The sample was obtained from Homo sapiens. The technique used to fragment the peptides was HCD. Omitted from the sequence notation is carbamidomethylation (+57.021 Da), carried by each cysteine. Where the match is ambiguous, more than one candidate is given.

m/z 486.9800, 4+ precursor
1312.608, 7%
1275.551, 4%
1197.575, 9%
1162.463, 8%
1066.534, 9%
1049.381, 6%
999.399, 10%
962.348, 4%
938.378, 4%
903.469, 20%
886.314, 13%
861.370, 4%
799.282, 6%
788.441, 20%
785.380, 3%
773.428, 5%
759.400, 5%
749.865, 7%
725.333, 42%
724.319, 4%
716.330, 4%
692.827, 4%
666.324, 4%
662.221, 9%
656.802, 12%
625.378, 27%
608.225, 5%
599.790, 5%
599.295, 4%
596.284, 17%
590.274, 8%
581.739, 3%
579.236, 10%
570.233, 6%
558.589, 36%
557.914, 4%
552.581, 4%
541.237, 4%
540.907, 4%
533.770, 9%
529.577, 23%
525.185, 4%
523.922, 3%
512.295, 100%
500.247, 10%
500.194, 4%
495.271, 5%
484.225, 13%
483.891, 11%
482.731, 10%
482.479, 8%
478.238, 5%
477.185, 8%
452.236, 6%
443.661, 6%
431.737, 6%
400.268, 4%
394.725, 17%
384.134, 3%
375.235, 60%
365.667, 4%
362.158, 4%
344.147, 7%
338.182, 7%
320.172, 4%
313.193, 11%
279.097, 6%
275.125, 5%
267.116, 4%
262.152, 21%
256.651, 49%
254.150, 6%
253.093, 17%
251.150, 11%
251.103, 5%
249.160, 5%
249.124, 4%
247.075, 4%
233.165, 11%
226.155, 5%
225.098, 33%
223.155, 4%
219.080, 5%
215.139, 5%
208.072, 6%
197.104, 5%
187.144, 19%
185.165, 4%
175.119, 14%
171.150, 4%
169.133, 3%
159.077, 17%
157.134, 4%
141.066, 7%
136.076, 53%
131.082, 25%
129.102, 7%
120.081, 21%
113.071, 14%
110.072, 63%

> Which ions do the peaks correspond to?
y1 at 175.119, y2 at 262.152, y3 at 375.235, y4 at 512.295, y4 2+ at 256.651, y5 at 625.378, y5 2+ at 313.193, y6 at 788.441, y6 2+ at 394.725, y7 at 903.469, y7 2+ at 452.236, y8 at 1066.534, y8 2+ at 533.770, y9 at 1197.575, y9 2+ at 599.295, y10 at 1312.608, y10 2+ at 656.802, y11 2+ at 725.333, y11 3+ at 483.891, y12 3+ at 529.577, y13 3+ at 558.589, y14 3+ at 596.284, b2 at 159.077, b10 2+ at 579.236, y4-NH3 at 495.271, y11-H2O 2+ at 716.330, b2-H2O at 141.066, b3-H2O at 254.150, b5-H2O at 478.238, b7-H2O 2+ at 365.667, b8-H2O at 861.370, b10-H2O 2+ at 570.233, a2 at 131.082, prec-H2O 4+ at 482.479, int. TI-CO at 187.144, int. SH-CO at 197.104, int. TI at 215.139, int. DM-CO at 219.080, int. LH-CO at 223.155, int. SH at 225.098, int. DM at 247.075, int. YD-CO at 251.103, int. LH at 251.150, int. HD at 253.093, int. HH at 275.125, int. YD at 279.097, int. ISH-H2O at 320.172, int. ISH at 338.182, int. SHH-H2O at 344.147, int. SHH at 362.158, int. HDM at 384.134, int. SHHD at 477.185, imm H at 110.072, imm Y at 136.076, prec-H2O 4+ isotope at 482.731, y11 3+ isotope at 484.225

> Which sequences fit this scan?
GTISHHDMYDYLHLSR
Est. probability: 99%
Also possible: none found

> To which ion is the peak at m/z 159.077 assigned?
Ion: b2. m/z: 159.077. Corresponds to the first 2 residues (GT), charge 1+.

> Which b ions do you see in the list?
b2 and b10.

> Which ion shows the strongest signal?
That peak, m/z 512.295, is y4: the last 4 residues (HLSR), charge 1+.

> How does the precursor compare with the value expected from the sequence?
The error is -2.0 ppm relative to the theoretical m/z of 486.9810.